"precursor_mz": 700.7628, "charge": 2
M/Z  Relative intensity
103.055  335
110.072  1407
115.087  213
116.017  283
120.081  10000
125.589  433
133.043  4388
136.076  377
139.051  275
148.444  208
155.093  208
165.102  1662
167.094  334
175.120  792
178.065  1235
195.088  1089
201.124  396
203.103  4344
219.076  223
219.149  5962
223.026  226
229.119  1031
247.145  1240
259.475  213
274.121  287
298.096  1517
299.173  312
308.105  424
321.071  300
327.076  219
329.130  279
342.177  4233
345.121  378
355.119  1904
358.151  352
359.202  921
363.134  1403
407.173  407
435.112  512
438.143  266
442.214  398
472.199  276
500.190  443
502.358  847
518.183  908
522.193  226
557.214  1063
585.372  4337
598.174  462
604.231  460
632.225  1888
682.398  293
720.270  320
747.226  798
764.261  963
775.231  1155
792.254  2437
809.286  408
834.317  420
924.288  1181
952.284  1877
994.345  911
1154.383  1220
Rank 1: VFC[+57.0215]C[+57.0215]NYGHC[+57.0215]PS
Assignment confidence: very strong, 99%
Next best: none close
Formula: C58H81N17O18S3
Calculated monoisotopic mass: 1399.5108 Da
Error: +0.2 ppm
Backbone bonds with an ion: 8 of 10
Species: Homo sapiens
Observed mass: 1399.511 Da
Cleavage: one end was not made by the enzyme
Stretches of unproven order: V1-F2, P10-S11
Annotated peaks: 120.081 (immonium F), 219.149 (a(2)), 133.043 (immonium C(cam)), 203.103 (y(2)), 355.119 (int GHC[+57.0215]), 298.096 (int HC[+57.0215]), 110.072 (immonium H), 363.134 (y(3)), 247.145 (b(2)), 1154.383 (y(9)), 195.088 (int GH), 557.214 (y(5)), 994.345 (y(8)), 518.183 (int YGHC[+57.0215]), 435.112 (int C[+57.0215]C[+57.0215]N), 598.174 (int C[+57.0215]C[+57.0215]NY), 500.190 (y(4)), 308.105 (int FC[+57.0215]), 834.317 (y(7)), 407.173 (b(3)), 345.121 (y(3)-H2O), 136.076 (immonium Y), 358.151 (int YGH), 167.094 (int GH-CO), 720.270 (y(6)), 321.071 (int C[+57.0215]C[+57.0215]), 438.143 (int C[+57.0215]NY)

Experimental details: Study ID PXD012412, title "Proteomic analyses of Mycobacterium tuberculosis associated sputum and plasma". The study's record names Mycobacterium tuberculosis and Homo sapiens. Protein digestion was performed with trypsin. The mass spectrometer used was Q Exactive, with HCD as the fragmentation method.